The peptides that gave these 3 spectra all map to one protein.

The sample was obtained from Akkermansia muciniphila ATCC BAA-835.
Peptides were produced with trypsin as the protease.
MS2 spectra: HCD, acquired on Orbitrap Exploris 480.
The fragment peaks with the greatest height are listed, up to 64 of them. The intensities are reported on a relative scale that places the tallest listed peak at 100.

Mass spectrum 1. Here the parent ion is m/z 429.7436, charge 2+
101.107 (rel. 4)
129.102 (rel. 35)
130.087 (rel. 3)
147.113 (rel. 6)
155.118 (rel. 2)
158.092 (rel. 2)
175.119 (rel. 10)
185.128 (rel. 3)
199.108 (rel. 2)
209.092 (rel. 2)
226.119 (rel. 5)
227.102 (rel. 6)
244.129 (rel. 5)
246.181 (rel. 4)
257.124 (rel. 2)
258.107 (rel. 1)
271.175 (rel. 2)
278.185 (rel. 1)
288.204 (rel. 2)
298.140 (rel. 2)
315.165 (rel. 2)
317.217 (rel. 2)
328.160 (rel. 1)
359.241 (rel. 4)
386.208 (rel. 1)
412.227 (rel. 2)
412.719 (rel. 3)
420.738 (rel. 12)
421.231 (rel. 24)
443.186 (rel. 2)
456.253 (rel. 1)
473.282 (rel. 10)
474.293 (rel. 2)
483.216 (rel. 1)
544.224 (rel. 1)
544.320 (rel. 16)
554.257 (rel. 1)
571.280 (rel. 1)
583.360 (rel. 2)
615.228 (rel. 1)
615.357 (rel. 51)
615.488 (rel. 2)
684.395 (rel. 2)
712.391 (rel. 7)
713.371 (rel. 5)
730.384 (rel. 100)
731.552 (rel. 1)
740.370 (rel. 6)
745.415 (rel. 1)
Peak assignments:
175.12	y1 +R
288.20	y2 +L
359.24	y3 +A
473.28	y4 +N
544.32	y5 +A
615.36	y6 +A
730.38	y7 +D
244.13	b2 +KD
315.17	b3 +A
386.21	b4 +A
571.28	b6 +NA
158.09	y1-NH3
271.18	y2-NH3
456.25	y4-NH3
226.12	b2-H2O
227.10	b2-NH3
298.14	b3-NH3
483.22	b5-NH3
554.26	b6-NH3
101.11	a1
420.74	prec-H2O++
421.23	prec-NH3++
185.13	internal AL
257.12	internal AAN
258.11	internal DAA
328.16	internal AANA
Ranking:
1. KDAANALR: almost certain, 99%

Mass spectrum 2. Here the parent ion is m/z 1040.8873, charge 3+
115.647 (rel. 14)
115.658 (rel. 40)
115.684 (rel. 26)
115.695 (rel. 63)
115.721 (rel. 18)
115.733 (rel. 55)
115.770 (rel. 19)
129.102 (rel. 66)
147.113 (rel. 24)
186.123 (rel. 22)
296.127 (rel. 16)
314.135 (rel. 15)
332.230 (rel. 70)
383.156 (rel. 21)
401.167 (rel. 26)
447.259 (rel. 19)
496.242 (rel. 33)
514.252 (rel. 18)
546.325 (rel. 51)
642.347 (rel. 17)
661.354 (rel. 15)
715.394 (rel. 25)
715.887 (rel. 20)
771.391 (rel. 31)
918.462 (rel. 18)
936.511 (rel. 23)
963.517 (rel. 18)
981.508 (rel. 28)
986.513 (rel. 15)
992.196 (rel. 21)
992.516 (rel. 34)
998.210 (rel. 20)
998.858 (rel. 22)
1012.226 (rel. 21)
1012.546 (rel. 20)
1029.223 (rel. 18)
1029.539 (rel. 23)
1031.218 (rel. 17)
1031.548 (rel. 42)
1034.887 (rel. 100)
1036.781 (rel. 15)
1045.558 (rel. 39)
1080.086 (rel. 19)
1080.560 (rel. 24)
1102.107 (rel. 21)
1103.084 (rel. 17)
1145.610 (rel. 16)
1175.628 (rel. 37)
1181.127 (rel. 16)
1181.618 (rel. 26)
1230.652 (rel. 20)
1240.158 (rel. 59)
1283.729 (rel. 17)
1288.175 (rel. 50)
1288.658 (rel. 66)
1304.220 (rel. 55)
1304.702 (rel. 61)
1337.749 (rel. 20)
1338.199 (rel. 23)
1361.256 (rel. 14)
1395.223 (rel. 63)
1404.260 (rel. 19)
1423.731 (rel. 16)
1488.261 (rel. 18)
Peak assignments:
147.11	y1 +K
332.23	y3 +GK
447.26	y4 +D
546.33	y5 +V
661.35	y6 +D
981.51	y18++
1045.56	y19++ +K
1102.11	y20++ +L
1175.63	y21++ +F
1240.16	y22++ +E
1304.22	y23++ +K
1404.26	y25++ +SL
936.51	y25+++
314.14	b3 +SPE
401.17	b4 +S
514.25	b5 +L
642.35	b6 +K
771.39	b7 +E
918.46	b8 +F
1031.55	b9 +L
715.39	b12++ +KNR
1080.09	b19++
1145.61	b20++ +M
1181.13	b21++ +A
1230.65	b22++ +V
1288.18	b23++ +D
1395.22	b25++ +VD
1423.73	b26++ +G
129.10	y1-H2O
296.13	b3-H2O
383.16	b4-H2O
496.24	b5-H2O
1034.89	prec-H2O+++
186.12	internal GK
Ranking:
1. SPESLKEFLKNRPSPLTYAMAVDVDGKK: almost certain, 98%

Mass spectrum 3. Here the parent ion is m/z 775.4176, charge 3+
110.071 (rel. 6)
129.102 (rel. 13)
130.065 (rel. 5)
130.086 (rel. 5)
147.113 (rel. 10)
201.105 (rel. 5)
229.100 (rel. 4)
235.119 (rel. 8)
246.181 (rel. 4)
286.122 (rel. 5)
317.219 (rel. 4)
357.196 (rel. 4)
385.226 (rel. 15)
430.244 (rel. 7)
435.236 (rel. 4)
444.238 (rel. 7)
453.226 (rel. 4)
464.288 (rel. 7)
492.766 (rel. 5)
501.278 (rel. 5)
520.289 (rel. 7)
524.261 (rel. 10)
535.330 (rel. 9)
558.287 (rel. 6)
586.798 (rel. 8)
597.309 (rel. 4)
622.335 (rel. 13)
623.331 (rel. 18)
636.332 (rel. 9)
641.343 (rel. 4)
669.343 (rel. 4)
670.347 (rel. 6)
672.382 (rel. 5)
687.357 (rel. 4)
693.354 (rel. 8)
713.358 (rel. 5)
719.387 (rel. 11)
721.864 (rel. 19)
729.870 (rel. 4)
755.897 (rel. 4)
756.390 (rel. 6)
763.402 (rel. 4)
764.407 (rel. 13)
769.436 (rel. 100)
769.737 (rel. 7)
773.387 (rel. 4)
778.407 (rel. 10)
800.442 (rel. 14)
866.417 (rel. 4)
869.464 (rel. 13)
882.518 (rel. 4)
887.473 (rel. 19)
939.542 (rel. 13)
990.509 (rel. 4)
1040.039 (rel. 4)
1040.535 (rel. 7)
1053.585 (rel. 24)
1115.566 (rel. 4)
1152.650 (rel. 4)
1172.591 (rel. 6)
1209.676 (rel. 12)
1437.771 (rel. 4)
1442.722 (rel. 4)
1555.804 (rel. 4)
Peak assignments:
147.11	y1 +K
246.18	y2 +V
317.22	y3 +A
464.29	y4 +F
672.38	y6 +HA
769.44	y7 +P
385.23	y7++
882.52	y8 +I
939.54	y9 +G
1053.59	y10 +N
1152.65	y11 +V
1209.68	y12 +G
1437.77	y14 +PM
719.39	y14++
501.28	b4
687.36	b5 +W
800.44	b6 +L
887.47	b7 +S
444.24	b7++
492.77	b8++ +P
1115.57	b9 +M
558.29	b9++
1172.59	b10 +G
586.80	b10++
636.33	b11++ +V
693.35	b12++ +N
1442.72	b13 +G
721.86	b13++
1555.80	b14 +I
778.41	b14++
1040.04	b19++
129.10	y1-H2O
130.09	y1-NH3
669.34	b5-H2O
869.46	b7-H2O
435.24	b7-H2O++
713.36	b13-NH3++
769.74	prec-NH3+++
201.11	internal PM-CO
229.10	internal PM
235.12	internal PH
286.12	internal PMG
453.23	internal PHAF
524.26	internal PHAFA
623.33	internal PHAFAV
110.07	imm. H
1040.54	b19++ iso1
Ranking:
1. TRDKWLSPMGVNGIPHAFAVK: almost certain, 99%

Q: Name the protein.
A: Redoxin domain protein (Amuc_0260, B2UMF4).

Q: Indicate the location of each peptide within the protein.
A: SPESLKEFLKNRPSPLTYAMAVDVDGKK (113-140), TRDKWLSPMGVNGIPHAFAVK (141-161), KDAANALR (703-710).

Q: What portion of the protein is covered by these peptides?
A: 57 of 730 residues; coverage 8%.